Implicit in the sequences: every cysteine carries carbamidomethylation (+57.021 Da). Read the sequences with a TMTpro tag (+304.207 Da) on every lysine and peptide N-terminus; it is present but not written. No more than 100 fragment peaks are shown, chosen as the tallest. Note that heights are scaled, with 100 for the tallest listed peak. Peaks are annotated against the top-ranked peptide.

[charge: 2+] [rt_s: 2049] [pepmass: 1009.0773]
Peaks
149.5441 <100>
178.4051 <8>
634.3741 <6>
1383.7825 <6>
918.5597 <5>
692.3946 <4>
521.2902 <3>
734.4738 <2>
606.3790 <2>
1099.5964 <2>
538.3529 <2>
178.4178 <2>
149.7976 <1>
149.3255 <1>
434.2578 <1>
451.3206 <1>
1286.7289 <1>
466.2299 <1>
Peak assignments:
ion	m/z
b1	434.2578
y1	451.3206
PPAAE internal	466.2299
b2	521.2902
y2	538.3529
a3	606.3790
b3	634.3741
y11^2	692.3946
y4	734.4738
y6	918.5597
b8	1099.5964
y10	1286.7289
y11	1383.7825
Top hit: ESLPPAAEPSPVSK [99%]
Modified residues: only the fixed ones; Monoisotopic mass: 2016.1389 Da; Precursor mass error: +0.6 ppm; Share of listed intensity explained: 25%; Bonds covered: 8 of 13; Source protein: p21-activated protein kinase-interacting protein 1 (PAK1IP1, Q9NWT1); Protein positions: 311-324; Species: Homo sapiens; Observed mass: 2016.140 Da; Order not fixed by the main ion series: P5-E8, P9-S10, P11-V12

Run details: The sample was sourced from Homo sapiens. Protease for the digest: trypsin. The instrument was Orbitrap Fusion Lumos, and the fragmentation method was HCD.